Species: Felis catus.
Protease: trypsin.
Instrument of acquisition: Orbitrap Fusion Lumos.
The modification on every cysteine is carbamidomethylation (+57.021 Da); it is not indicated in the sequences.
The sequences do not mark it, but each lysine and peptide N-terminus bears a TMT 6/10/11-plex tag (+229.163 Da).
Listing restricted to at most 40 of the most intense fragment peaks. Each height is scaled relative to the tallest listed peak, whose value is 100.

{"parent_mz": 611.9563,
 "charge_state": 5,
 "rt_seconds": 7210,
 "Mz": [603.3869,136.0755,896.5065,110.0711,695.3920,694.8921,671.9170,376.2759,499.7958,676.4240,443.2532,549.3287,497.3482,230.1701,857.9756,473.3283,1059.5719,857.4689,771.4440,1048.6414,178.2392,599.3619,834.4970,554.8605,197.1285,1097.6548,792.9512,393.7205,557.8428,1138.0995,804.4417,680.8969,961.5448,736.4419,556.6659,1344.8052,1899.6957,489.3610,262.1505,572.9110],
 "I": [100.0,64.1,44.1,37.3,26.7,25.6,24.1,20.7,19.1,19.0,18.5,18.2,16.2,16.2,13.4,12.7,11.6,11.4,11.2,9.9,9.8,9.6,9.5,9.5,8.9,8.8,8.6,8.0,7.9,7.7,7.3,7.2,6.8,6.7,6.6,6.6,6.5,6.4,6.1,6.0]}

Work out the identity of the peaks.
y1 +K: 376.2759
y2 +L: 489.3610
y4^2 +KF: 497.3482
y5^2 +D: 554.8605
y6^2 +P: 603.3869
y7^2 +H: 671.9170
y8^2 +E: 736.4419
y10^2 +PV: 834.4970
y10^3: 556.6659
b5^2: 443.2532
b6^2 +L: 499.7958
b7 +V: 1097.6548
b7^2: 549.3287
b9^2 +QY: 694.8921
b11^2 +PV: 792.9512
b12^2 +E: 857.4689
int. PV: 197.1285
imm(H): 110.0711
imm(Y): 136.0755
whole tag: 230.1701
b9^2 13C: 695.3920
b12^2 13C: 857.9756

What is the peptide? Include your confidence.
RELQELVQYPVEHPDKFLK, 99%